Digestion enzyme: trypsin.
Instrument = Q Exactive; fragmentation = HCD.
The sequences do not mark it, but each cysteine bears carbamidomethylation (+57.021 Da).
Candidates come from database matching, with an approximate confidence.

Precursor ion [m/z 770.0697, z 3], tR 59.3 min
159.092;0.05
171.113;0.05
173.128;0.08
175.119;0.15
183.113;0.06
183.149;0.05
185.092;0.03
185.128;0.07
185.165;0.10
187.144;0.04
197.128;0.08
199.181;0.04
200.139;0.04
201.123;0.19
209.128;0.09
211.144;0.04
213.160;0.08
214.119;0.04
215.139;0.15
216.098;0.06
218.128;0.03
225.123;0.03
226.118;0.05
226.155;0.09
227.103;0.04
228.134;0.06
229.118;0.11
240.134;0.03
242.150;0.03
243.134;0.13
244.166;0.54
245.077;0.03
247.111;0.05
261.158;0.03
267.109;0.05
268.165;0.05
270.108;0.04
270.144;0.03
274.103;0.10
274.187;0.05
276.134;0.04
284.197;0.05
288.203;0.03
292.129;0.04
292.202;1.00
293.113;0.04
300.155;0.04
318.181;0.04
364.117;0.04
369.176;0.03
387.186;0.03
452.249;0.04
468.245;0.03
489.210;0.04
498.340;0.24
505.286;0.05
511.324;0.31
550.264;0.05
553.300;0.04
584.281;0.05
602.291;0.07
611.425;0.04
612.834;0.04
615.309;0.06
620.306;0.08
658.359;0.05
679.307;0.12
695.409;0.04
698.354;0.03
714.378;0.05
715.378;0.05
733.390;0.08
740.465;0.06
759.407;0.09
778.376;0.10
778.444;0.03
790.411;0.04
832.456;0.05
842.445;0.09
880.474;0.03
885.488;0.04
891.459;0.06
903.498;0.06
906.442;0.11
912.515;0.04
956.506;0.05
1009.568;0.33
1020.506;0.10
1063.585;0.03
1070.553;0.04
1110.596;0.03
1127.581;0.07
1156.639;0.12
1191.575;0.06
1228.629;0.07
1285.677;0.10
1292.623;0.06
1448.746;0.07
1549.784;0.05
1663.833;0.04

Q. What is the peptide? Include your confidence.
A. {"LSSGAGFIVAITGDIM(ox)TM(ox)PGLPK": "firm, 99%"}

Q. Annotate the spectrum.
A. 173.128: a2; 183.113: b2-H2O; 201.123: b2; 216.098: internal-SGA; 226.155: y2-H2O; 244.166: y2; 268.165: internal-PGL; 270.144: b3-H2O; 274.103: internal-TGD; 276.134: internal-AGF; 284.197: internal-IVA; 318.181: internal-GFI; 387.186: internal-ITGD; 511.324: y5; 602.291: b7-H2O; 620.306: b7; 658.359: y6; 695.409: y7-CH4SO; 715.378: b8-H2O; 733.390: b8; 759.407: y7; 832.456: b9; 842.445: y8-CH4SO; 885.488: b10-H2O; 903.498: b10; 906.442: y8; 1070.553: y10-CH4SO; 1127.581: y11-CH4SO; 1156.639: b13-H2O; 1191.575: y11; 1228.629: y12-CH4SO; 1292.623: y12; 1549.784: b16

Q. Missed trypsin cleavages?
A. There are none.

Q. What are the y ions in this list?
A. y2, y5, y6, y7, y8, y11 and y12.

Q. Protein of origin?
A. Formate--tetrahydrofolate ligase (fhs, A3DI22, Acetivibrio thermocellus), residues 515 to 537.

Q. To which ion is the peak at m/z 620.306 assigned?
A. The ion b7 accounts for m/z 620.306: the first 7 residues (LSSGAGF), charge 1+.